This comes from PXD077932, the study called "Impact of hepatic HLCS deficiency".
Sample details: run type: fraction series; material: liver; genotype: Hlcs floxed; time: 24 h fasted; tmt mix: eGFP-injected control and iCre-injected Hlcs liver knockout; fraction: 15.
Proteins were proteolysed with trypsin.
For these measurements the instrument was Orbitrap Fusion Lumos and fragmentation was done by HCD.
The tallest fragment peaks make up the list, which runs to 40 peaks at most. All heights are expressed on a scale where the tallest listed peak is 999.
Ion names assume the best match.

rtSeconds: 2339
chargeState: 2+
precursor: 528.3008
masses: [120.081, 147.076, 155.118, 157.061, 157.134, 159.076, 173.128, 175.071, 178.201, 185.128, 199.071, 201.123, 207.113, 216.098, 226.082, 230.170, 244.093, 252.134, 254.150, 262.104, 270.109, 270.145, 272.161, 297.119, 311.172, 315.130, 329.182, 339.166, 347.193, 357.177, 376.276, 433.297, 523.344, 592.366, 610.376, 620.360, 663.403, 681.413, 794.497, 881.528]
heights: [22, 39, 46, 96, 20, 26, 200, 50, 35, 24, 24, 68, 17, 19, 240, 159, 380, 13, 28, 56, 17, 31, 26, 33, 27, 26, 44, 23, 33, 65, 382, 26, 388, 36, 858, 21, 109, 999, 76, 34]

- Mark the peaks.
  y1 (376.276) | y2 (523.344) | y3 (610.376) | y4 (681.413) | y5 (794.497) | y6 (881.528) | b2 (175.071) | b3 (262.104) | y3-H2O (592.366) | y4-H2O (663.403) | b2-H2O (157.061) | b3-H2O (244.093) | b4-H2O (357.177) | a2 (147.076) | int(IA-CO) (157.134) | int(AS) (159.076) | int(SI-CO) (173.128) | int(IA) (185.128) | int(SI) (201.123) | int(SIA-H2O) (254.150) | int(SIA) (272.161) | imm(F) (120.081) | intact tag (230.170)

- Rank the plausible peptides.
  SSSIASFK[+229.1629]
Confidence in the match: 99%
Other contenders: none

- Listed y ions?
  y1, y2, y3, y4, y5 and y6.

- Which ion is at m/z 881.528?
  You are looking at y6 at m/z 881.528, which corresponds to the last 6 residues (SIASFK), charge 1+.

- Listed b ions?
  b2 and b3.

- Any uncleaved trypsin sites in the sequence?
  Missed sites: 0.